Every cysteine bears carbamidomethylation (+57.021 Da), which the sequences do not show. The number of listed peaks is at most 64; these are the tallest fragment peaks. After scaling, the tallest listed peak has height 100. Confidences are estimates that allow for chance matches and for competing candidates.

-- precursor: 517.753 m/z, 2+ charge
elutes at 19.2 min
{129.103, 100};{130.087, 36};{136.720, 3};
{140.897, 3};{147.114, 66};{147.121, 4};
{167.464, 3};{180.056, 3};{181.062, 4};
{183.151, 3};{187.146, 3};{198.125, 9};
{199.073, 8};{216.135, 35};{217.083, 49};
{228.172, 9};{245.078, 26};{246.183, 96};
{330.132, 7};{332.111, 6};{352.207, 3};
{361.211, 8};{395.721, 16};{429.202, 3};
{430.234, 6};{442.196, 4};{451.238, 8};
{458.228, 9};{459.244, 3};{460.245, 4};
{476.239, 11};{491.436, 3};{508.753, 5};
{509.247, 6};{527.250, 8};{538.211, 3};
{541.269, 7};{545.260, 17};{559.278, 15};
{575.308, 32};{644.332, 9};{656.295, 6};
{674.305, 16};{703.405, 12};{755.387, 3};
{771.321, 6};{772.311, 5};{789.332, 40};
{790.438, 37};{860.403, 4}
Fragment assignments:
147.114	y1
246.183	y2
361.211	y3
476.239	y4
575.308	y5
703.405	y6
352.207	y6++
790.438	y7
395.721	y7++
460.245	y8++
245.078	b2
332.111	b3
559.278	b5
674.305	b6
789.332	b7
129.103	y1-H2O
130.087	y1-NH3
228.172	y2-H2O
458.228	y4-H2O
451.238	y8-H2O++
442.196	b4-H2O
541.269	b5-H2O
656.295	b6-H2O
771.321	b7-H2O
772.311	b7-NH3
217.083	a2
508.753	prec-H2O++
509.247	prec-NH3++
198.125	int(SK-H2O)
216.135	int(SK)
330.132	int(VDD)
429.202	int(VDDV)
430.234	int(SKVD)
Call: DESKVDDVK (high)
Mods: none; Elemental formula: C42H71N11O19; Calculated monoisotopic mass: 1033.4928 Da; Explained intensity: 89%; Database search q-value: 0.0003; Protein's organism: Trichoplusia ni; Residues the ladder does not order: none

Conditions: The sample was sourced from Trichoplusia ni. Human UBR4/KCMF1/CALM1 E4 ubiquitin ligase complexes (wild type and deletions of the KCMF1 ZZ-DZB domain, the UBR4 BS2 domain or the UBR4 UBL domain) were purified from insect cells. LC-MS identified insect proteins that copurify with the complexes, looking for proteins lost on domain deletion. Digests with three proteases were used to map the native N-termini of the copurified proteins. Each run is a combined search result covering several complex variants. Conditions of this sample: strain: High Five cells; material: purified recombinant human UBR4/KCMF1/CALM1 complex with copurified insect proteins; extract: HisTrap affinity and size-exclusion purification. The sample was digested using trypsin. Instrument: Orbitrap Exploris 480; fragmentation: HCD.